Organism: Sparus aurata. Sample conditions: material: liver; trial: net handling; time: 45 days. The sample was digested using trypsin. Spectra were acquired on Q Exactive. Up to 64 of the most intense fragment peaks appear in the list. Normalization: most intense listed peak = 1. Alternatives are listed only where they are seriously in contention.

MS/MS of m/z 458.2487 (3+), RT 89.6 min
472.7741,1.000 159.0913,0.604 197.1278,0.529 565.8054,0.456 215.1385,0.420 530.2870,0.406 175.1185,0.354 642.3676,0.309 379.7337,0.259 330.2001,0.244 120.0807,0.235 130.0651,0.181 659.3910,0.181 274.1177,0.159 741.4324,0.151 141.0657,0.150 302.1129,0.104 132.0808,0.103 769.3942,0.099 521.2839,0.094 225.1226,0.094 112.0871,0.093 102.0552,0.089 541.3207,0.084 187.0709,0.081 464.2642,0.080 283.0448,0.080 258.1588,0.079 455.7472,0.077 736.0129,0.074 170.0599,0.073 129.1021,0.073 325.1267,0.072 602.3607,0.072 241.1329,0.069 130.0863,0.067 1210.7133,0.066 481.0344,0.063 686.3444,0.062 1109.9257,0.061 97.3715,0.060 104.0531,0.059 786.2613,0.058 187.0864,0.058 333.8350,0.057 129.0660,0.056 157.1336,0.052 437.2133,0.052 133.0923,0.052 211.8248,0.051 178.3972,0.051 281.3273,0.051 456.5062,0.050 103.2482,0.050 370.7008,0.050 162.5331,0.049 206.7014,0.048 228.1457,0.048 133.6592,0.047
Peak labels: 175.1185 -> y1 +R | 659.3910 -> y5 | 330.2001 -> y5²⁺ | 379.7337 -> y6²⁺ +V | 472.7741 -> y7²⁺ +W | 530.2870 -> y8²⁺ +D | 565.8054 -> y9²⁺ +A | 541.3207 -> y4-NH3 | 642.3676 -> y5-NH3 | 741.4324 -> y6-NH3 | 464.2642 -> y7-NH3²⁺ | 521.2839 -> y8-H2O²⁺ | 225.1226 -> b2-H2O | 102.0552 -> a1 | 215.1385 -> a2 | 187.0709 -> internal AD | 274.1177 -> internal DW-CO | 302.1129 -> internal DW | 112.0871 -> immonium R-NH3 | 159.0913 -> immonium W
Best candidate: ELADWVTNLRR
Certainty: 0.99
Formula: C60H97N19O18 | Precursor mass error: -1.2 ppm | Source protein: Ferritin (fth1a, A0A671TR55) | Taxon: Sparus aurata | Precursor neutral mass: 1371.724 Da | Order not shown by the fragments: E1-L2, T7-R10